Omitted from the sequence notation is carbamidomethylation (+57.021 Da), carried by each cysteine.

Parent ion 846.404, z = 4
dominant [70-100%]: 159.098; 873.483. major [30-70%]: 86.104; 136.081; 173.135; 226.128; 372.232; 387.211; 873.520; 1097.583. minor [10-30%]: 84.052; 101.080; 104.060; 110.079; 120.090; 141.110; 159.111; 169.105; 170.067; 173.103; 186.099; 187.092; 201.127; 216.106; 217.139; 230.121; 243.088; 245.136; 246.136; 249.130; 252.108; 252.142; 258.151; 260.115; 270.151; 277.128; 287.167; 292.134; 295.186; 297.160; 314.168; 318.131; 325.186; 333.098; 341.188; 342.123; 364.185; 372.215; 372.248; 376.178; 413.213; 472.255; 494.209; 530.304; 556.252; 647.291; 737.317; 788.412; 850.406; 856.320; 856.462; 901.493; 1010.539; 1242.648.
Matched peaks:
530.304  y_5
873.483  y_8 +PFV
1010.539  y_9 +H
1097.583  y_10 +S
737.317  b_6
850.406  b_7 +L
856.462  y_8-NH3
556.252  b_5-H2O
Best hit: MQVSQYLYQNAQSIWGDCISHPFVQGIGR
P(correct): 60%
Precursor neutral mass: 3381.587 Da

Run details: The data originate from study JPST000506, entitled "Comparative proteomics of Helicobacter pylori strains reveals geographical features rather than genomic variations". Sample details: organism: Helicobacter pylori. Protease for the digest: trypsin.